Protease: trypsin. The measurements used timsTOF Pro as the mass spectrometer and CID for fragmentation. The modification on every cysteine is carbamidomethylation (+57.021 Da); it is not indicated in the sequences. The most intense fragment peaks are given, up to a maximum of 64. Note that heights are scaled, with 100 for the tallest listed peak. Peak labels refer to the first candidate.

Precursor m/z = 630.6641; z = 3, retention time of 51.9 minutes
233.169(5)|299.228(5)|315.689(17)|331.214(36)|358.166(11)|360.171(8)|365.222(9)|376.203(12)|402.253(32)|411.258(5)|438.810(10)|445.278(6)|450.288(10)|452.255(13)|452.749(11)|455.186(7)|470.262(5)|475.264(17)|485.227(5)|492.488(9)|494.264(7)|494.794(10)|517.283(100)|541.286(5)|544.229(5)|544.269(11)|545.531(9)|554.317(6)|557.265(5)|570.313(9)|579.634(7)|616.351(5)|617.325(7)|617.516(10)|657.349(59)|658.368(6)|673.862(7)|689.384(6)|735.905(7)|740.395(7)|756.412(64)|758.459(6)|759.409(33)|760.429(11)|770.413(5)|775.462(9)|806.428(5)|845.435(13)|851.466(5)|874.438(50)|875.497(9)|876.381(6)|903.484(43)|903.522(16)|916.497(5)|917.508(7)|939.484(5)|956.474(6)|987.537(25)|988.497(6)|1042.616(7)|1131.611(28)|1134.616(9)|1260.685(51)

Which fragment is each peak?
y3 +VGR (331.214), y4 +A (402.253), y5 +D (517.283), y6^2+ +I (315.689), y7 +E (759.409), y8 +D (874.438), y9 +I (987.537), y9^2+ (494.264), y11^2+ +VF (617.325), y12^2+ +I (673.862), b5 (544.269), b6 +I (657.349), b7 +V (756.412), b8 +F (903.484), b10 +ID (1131.611), int. IDE (358.166)

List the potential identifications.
{"SKAPCIVFIDEIDAVGR": "confident, 99%"}

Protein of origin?
ATP-dependent zinc metalloprotease FTSH 5, chloroplastic (FTSH5, Q9FH02), residues 340 to 356 (shared; other genes: 5).

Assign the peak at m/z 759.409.
The m/z 759.409 peak is y7, meaning the last 7 residues (EIDAVGR), charge 1+.

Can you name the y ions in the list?
y3, y4, y5, y6, y7, y8, y9, y11 and y12.

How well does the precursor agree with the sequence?
With a calculated m/z of 630.6645, the error comes to -0.6 ppm.